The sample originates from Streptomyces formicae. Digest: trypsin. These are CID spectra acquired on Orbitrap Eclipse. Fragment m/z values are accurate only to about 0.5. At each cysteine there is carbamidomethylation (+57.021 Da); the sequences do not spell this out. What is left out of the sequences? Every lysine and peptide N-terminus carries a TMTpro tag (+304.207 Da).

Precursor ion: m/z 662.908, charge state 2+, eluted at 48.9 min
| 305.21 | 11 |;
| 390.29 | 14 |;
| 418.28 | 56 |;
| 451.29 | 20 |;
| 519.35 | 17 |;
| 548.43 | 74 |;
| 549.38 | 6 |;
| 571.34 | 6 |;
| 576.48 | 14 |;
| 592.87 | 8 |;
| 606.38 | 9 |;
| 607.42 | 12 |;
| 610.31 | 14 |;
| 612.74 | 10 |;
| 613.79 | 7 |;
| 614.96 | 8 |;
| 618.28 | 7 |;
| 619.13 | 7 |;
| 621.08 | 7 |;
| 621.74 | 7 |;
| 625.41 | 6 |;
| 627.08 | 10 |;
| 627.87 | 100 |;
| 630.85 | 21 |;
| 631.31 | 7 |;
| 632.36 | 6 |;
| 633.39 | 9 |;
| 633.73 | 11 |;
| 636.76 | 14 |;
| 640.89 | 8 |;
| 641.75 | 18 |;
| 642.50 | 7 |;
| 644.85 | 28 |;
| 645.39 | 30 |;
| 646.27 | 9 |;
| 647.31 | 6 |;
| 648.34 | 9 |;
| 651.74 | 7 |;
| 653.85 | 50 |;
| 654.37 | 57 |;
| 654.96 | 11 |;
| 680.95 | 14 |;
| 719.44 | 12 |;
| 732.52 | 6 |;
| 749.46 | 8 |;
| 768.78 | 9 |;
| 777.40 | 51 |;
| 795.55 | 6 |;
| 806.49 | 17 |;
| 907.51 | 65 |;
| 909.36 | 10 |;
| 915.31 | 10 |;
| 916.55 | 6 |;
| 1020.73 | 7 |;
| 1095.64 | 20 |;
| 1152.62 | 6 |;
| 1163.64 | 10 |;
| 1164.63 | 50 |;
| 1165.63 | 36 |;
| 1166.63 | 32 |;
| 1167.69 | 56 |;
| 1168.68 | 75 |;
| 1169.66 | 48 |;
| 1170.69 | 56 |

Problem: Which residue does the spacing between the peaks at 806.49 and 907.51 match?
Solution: The residue matching the gap of 101.02 is threonine (T), residue mass 101.05.

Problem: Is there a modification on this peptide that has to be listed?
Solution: No, there is none to report.

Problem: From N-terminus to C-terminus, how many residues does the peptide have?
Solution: Length: 7 residues.

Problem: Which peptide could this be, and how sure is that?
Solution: {"ITGSNPK": "95%"}

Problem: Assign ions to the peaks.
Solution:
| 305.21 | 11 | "unassigned";
| 390.29 | 14 | "a1";
| 418.28 | 56 | "b1";
| 451.29 | 20 | "y1";
| 519.35 | 17 | "b2";
| 548.43 | 74 | "y2 or a3";
| 549.38 | 6 | "unassigned";
| 571.34 | 6 | "unassigned";
| 576.48 | 14 | "b3";
| 592.87 | 8 | "unassigned";
| 606.38 | 9 | "unassigned";
| 607.42 | 12 | "unassigned";
| 610.31 | 14 | "unassigned";
| 612.74 | 10 | "unassigned";
| 613.79 | 7 | "unassigned";
| 614.96 | 8 | "unassigned";
| 618.28 | 7 | "unassigned";
| 619.13 | 7 | "unassigned";
| 621.08 | 7 | "unassigned";
| 621.74 | 7 | "unassigned";
| 625.41 | 6 | "unassigned";
| 627.08 | 10 | "unassigned";
| 627.87 | 100 | "unassigned";
| 630.85 | 21 | "unassigned";
| 631.31 | 7 | "unassigned";
| 632.36 | 6 | "unassigned";
| 633.39 | 9 | "unassigned";
| 633.73 | 11 | "unassigned";
| 636.76 | 14 | "unassigned";
| 640.89 | 8 | "unassigned";
| 641.75 | 18 | "unassigned";
| 642.50 | 7 | "unassigned";
| 644.85 | 28 | "unassigned";
| 645.39 | 30 | "b4-H2O or y3-NH3";
| 646.27 | 9 | "unassigned";
| 647.31 | 6 | "unassigned";
| 648.34 | 9 | "unassigned";
| 651.74 | 7 | "unassigned";
| 653.85 | 50 | "unassigned";
| 654.37 | 57 | "p-H2O^2+";
| 654.96 | 11 | "unassigned";
| 680.95 | 14 | "unassigned";
| 719.44 | 12 | "unassigned";
| 732.52 | 6 | "y4-NH3";
| 749.46 | 8 | "y4";
| 768.78 | 9 | "unassigned";
| 777.40 | 51 | "b5";
| 795.55 | 6 | "unassigned";
| 806.49 | 17 | "y5";
| 907.51 | 65 | "y6";
| 909.36 | 10 | "unassigned";
| 915.31 | 10 | "unassigned";
| 916.55 | 6 | "unassigned";
| 1020.73 | 7 | "unassigned";
| 1095.64 | 20 | "unassigned";
| 1152.62 | 6 | "unassigned";
| 1163.64 | 10 | "unassigned";
| 1164.63 | 50 | "unassigned";
| 1165.63 | 36 | "unassigned";
| 1166.63 | 32 | "unassigned";
| 1167.69 | 56 | "unassigned";
| 1168.68 | 75 | "unassigned";
| 1169.66 | 48 | "unassigned";
| 1170.69 | 56 | "unassigned"

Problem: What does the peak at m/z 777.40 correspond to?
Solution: You are looking at b5 at m/z 777.40, which corresponds to the first 5 residues (ITGSN), charge 1+.

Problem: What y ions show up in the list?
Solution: y1, y4, y5 and y6.

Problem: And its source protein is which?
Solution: Glutamine synthetase (KY5_2186, A0A291Q6Z0), residues 347 to 353; it is shared, with other genes numbering 2.

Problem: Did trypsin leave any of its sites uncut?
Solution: No site was missed.